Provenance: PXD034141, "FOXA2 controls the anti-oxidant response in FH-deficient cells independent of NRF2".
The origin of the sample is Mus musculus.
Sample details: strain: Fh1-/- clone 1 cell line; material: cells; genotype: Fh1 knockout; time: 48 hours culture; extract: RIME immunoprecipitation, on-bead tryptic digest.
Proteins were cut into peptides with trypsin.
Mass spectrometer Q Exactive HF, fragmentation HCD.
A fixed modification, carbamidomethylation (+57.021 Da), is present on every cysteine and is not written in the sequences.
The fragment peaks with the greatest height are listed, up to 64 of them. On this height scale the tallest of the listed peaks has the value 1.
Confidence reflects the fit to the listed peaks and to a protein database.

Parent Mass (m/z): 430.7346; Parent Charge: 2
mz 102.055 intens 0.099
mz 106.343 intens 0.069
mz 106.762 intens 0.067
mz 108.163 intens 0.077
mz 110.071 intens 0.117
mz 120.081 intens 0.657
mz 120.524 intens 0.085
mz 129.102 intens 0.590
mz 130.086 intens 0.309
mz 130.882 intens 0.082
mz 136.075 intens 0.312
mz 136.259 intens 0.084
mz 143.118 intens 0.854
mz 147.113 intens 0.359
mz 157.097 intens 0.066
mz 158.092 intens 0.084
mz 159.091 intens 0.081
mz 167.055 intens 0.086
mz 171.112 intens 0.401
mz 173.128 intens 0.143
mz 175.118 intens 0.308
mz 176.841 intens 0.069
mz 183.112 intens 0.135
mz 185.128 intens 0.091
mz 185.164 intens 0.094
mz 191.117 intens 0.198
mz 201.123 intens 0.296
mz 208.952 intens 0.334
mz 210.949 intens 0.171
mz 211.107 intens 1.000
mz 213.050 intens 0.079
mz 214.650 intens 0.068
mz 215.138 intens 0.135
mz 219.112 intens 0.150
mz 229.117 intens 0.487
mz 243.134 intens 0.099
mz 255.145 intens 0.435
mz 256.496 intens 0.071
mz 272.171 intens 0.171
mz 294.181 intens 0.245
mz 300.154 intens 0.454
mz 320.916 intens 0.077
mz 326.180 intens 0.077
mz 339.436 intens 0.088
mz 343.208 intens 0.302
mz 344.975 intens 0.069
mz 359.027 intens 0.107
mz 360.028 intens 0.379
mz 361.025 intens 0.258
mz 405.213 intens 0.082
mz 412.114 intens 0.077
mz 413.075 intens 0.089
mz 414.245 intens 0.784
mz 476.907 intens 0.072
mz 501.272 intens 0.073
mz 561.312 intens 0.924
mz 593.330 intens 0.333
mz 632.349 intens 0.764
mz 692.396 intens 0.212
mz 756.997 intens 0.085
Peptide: [Acetyl]-SVAFAAPR, 0.99
Formula: C39H61N11O11
Calculated monoisotopic mass: 859.4552 Da
Error: -0.6 ppm
Matched intensity: 58%
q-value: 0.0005
Measured neutral mass: 859.455 Da
Residues whose order the peaks leave open: S1-V2
Matched peaks:
mz 102.055 intens 0.099 a1
mz 106.343 intens 0.069 n/a
mz 106.762 intens 0.067 n/a
mz 108.163 intens 0.077 n/a
mz 110.071 intens 0.117 n/a
mz 120.081 intens 0.657 F immonium
mz 120.524 intens 0.085 n/a
mz 129.102 intens 0.590 n/a
mz 130.086 intens 0.309 n/a
mz 130.882 intens 0.082 n/a
mz 136.075 intens 0.312 n/a
mz 136.259 intens 0.084 n/a
mz 143.118 intens 0.854 internal-VA-CO
mz 147.113 intens 0.359 n/a
mz 157.097 intens 0.066 n/a
mz 158.092 intens 0.084 y1-NH3
mz 159.091 intens 0.081 n/a
mz 167.055 intens 0.086 n/a
mz 171.112 intens 0.401 internal-VA
mz 173.128 intens 0.143 n/a
mz 175.118 intens 0.308 y1
mz 176.841 intens 0.069 n/a
mz 183.112 intens 0.135 n/a
mz 185.128 intens 0.091 n/a
mz 185.164 intens 0.094 n/a
mz 191.117 intens 0.198 internal-AF-CO
mz 201.123 intens 0.296 a2
mz 208.952 intens 0.334 n/a
mz 210.949 intens 0.171 n/a
mz 211.107 intens 1.000 b2-H2O
mz 213.050 intens 0.079 n/a
mz 214.650 intens 0.068 n/a
mz 215.138 intens 0.135 n/a
mz 219.112 intens 0.150 internal-AF
mz 229.117 intens 0.487 b2
mz 243.134 intens 0.099 n/a
mz 255.145 intens 0.435 y2-NH3
mz 256.496 intens 0.071 n/a
mz 272.171 intens 0.171 y2
mz 294.181 intens 0.245 n/a
mz 300.154 intens 0.454 b3
mz 320.916 intens 0.077 n/a
mz 326.180 intens 0.077 y3-NH3
mz 339.436 intens 0.088 n/a
mz 343.208 intens 0.302 y3
mz 344.975 intens 0.069 n/a
mz 359.027 intens 0.107 n/a
mz 360.028 intens 0.379 n/a
mz 361.025 intens 0.258 n/a
mz 405.213 intens 0.082 n/a
mz 412.114 intens 0.077 n/a
mz 413.075 intens 0.089 n/a
mz 414.245 intens 0.784 y4
mz 476.907 intens 0.072 n/a
mz 501.272 intens 0.073 n/a
mz 561.312 intens 0.924 y5
mz 593.330 intens 0.333 n/a
mz 632.349 intens 0.764 y6
mz 692.396 intens 0.212 n/a
mz 756.997 intens 0.085 n/a